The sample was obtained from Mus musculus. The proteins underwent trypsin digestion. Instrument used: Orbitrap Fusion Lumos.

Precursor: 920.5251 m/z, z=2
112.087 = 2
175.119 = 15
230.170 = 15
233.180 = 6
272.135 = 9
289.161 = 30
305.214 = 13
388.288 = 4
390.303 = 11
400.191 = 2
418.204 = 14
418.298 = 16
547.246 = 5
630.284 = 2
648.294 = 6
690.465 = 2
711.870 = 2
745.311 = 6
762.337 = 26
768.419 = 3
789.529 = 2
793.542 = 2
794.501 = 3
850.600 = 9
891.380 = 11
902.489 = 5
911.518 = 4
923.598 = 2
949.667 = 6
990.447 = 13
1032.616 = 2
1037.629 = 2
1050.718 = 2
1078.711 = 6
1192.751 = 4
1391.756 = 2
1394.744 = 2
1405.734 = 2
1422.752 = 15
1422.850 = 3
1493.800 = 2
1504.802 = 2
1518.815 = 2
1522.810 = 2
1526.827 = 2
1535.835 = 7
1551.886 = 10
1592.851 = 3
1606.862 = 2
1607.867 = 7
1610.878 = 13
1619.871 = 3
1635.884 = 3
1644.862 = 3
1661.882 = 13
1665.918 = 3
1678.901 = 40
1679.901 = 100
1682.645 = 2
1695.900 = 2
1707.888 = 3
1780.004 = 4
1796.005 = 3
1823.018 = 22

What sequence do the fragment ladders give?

Taking the precursor at m/z 920.5251 with its charge of 2+, we get a neutral mass of 1839.036 Da.

y series, read from the C-terminus, beginning at water plus a proton (19.018):
y1 175.119: +156.101 = R
y2 289.161: +114.042 = N
y3 418.204: +129.043 = E
y4 547.246: +129.042 = E
y5 648.294: +101.048 = T
y6 762.337: +114.043 = N
y7 891.380: +129.043 = E
y8 990.447: +99.067 = V
y9 1422.752: +432.305 = K(+304.21)
From the end of the y ladder to the whole peptide (MH+): 417.29 = L/I with the terminal +304.21

The b ladder begins at 1.007 (a proton) and is read from the N-terminus:
b1 418.298: +417.291 = L/I with the terminal +304.21
b2 850.600: +432.302 = K(+304.21)
b3 949.667: +99.067 = V
b4 1078.711: +129.044 = E
b5 1192.751: +114.040 = N
b7 1422.850: +230.099 = maybe E + T, or M + V; order not shown
b8 1551.886: +129.036 = E
b9 1665.918: +114.032 = N
Last b -> MH+ - H2O (whole peptide): 156.11 = R

Matched peptide: [TMTpro]-IK[TMTpro]VENTEENR. Calculated mass: 1839.035 Da. Telling L from I takes more than these masses.

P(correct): 0.99
Fragment matches:
  175.119 y1
  289.161 y2
  418.204 y3
  547.246 y4
  648.294 y5
  762.337 y6
  891.380 y7
  990.447 y8
  1422.752 y9
  418.298 b1
  850.600 b2
  949.667 b3
  1078.711 b4
  1192.751 b5
  1422.850 b7
  1551.886 b8
  1665.918 b9
  272.135 y2-NH3
  400.191 y3-H2O
  630.284 y5-H2O
  745.311 y6-NH3
  1405.734 y9-NH3
  390.303 a1
  1050.718 a4
  911.518 prec-H2O++
  112.087 imm(R-NH3)
  305.214 whole tag